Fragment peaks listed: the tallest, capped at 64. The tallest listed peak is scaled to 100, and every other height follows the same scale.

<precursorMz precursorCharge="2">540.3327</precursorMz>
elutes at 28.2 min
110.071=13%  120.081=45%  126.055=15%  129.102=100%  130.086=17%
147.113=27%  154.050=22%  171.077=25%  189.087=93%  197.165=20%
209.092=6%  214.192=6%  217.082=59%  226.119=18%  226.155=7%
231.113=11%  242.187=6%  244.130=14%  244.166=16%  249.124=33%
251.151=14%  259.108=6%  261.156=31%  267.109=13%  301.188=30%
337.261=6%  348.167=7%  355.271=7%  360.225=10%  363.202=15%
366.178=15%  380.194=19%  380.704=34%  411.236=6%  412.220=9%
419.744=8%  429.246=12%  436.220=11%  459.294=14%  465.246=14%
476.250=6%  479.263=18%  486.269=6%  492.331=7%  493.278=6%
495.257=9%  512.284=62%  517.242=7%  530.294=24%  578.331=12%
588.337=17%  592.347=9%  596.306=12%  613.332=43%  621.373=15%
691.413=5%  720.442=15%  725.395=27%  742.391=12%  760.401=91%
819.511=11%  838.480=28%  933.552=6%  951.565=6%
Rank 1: KIIHEVVNK
Confidence: 99%
Runners-up: none
Modified residues: none; Monoisotopic mass: 1078.6499 Da; Precursor mass error: +0.9 ppm; Share of listed intensity explained: 38%; Bonds covered: 8 of 8; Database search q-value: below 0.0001; Protein: R3H domain protein (HMPREF0397_1504, D5RE69); Protein positions: 215-223; Observed mass: 1078.651 Da; Order not shown by the fragments: none
Fragment matches:
147.113 → y1
261.156 → y2
360.225 → y3
459.294 → y4
588.337 → y5
725.395 → y6
363.202 → y6^2
838.480 → y7
419.744 → y7^2
951.565 → y8
242.187 → b2
355.271 → b3
492.331 → b4
621.373 → b5
720.442 → b6
819.511 → b7
933.552 → b8
129.102 → y1-18
130.086 → y1-17
244.130 → y2-17
337.261 → b3-18
214.192 → a2
348.167 → int(HEV-18)
366.178 → int(HEV)
380.194 → int(IHE)
465.246 → int(HEVV)
479.263 → int(IHEV)
493.278 → int(IIHE)
110.071 → imm(H)

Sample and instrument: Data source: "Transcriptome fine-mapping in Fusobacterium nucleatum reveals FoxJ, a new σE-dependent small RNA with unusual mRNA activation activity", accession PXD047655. Sample from Fusobacterium nucleatum subsp. nucleatum ATCC 23726. The sample: strain: ATCC 23726; material: cells; genome: NZ_CP028109.1. The sample was digested using trypsin. Spectra were recorded on Orbitrap Fusion using HCD fragmentation.